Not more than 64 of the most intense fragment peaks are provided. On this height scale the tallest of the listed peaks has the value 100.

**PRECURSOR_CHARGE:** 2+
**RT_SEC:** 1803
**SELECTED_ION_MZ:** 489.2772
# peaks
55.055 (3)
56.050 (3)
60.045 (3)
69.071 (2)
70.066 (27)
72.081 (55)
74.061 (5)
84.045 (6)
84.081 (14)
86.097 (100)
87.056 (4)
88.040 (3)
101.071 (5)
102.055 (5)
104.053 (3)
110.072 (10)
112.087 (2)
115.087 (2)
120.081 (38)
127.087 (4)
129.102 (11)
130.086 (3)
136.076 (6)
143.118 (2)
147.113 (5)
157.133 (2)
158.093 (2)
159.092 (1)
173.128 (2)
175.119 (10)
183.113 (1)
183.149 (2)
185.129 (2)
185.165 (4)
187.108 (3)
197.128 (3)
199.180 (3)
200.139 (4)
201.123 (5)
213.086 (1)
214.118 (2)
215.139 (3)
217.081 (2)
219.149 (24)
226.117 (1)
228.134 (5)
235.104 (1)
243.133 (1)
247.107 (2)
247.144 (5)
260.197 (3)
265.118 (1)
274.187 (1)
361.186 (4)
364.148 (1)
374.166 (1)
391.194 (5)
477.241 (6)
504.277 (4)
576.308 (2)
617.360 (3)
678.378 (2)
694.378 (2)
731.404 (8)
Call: FVNLISER
Confidence in the match: 99%
Modifications: none; Molecular formula: C44H72N12O13; Monoisotopic mass: 976.5342 Da; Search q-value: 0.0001; Organism: Homo sapiens; Measured neutral mass: 976.540 Da
Ion assignments: 175.119 [y1 +R], 391.194 [y3 +SE], 504.277 [y4 +I], 617.360 [y5 +L], 731.404 [y6 +N], 247.144 [b2 +FV], 361.186 [b3 +N], 158.093 [y1-NH3], 374.166 [y3-NH3], 219.149 [a2], 173.128 [internal IS-CO], 183.113 [internal IS-H2O], 200.139 [internal NL-CO], 201.123 [internal IS], 214.118 [internal VN], 217.081 [internal SE], 228.134 [internal NL], 60.045 [imm S], 72.081 [imm V], 84.045 [imm E-H2O], 86.097 [imm L/I], 87.056 [imm N], 102.055 [imm E], 112.087 [imm R-NH3], 120.081 [imm F]

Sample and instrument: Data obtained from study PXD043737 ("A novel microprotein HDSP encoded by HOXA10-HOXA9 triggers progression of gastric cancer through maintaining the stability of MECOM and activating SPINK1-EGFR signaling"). Sample source (organism): Homo sapiens. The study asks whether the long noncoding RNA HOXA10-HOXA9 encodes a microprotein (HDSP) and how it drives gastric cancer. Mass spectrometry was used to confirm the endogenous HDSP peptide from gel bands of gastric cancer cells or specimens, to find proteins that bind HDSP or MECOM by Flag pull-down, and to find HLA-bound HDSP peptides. Proteins were subjected to digestion with trypsin. Measured on Q Exactive HF (HCD).